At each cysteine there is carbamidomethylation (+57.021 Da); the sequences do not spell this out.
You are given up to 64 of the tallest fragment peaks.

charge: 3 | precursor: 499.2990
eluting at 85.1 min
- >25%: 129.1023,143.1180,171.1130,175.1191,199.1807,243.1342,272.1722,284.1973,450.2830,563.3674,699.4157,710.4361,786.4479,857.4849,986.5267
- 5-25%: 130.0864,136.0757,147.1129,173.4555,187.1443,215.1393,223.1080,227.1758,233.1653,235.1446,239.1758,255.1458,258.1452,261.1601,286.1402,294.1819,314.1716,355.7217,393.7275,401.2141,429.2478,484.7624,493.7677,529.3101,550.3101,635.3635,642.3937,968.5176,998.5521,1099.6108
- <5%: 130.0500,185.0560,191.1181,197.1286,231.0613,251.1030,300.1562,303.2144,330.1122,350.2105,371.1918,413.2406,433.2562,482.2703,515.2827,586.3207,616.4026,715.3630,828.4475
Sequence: IIGLLEASGIKEPR [firm, 99%]
Modifications: none
Chemical formula: C67H118N18O20
Calculated monoisotopic mass: 1494.8770 Da
Precursor mass error: -1.2 ppm
Explained intensity: 68%
Backbone bonds with an ion: 12 of 13
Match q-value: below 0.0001
Order taken from the database: none
Marked peaks:
143.1180: internal-IG-CO
171.1130: internal-IG
175.1191: y1
199.1807: a2
215.1393: internal-LE-CO
227.1758: b2
243.1342: internal-LE
255.1458: y2-NH3
258.1452: internal-KE
272.1722: y2
284.1973: b3
314.1716: internal-LEA
350.2105: y6^2
393.7275: y7^2
401.2141: y3
413.2406: internal-GLLE
429.2478: y8^2
484.7624: y9-H2O^2
493.7677: y9^2
529.3101: y4
550.3101: y10^2
635.3635: y12^2
642.3937: y5
699.4157: y6
786.4479: y7
857.4849: y8
968.5176: y9-H2O
986.5267: y9
1099.6108: y10

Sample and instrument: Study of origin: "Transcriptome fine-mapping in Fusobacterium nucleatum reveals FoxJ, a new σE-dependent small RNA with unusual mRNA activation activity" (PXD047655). The origin of the sample is Fusobacterium nucleatum subsp. nucleatum ATCC 23726. Experimental condition: strain: ATCC 23726; material: cells; genome: NZ_CP028109.1. Digestion enzyme: trypsin. Spectra from Orbitrap Fusion, fragmentation method HCD.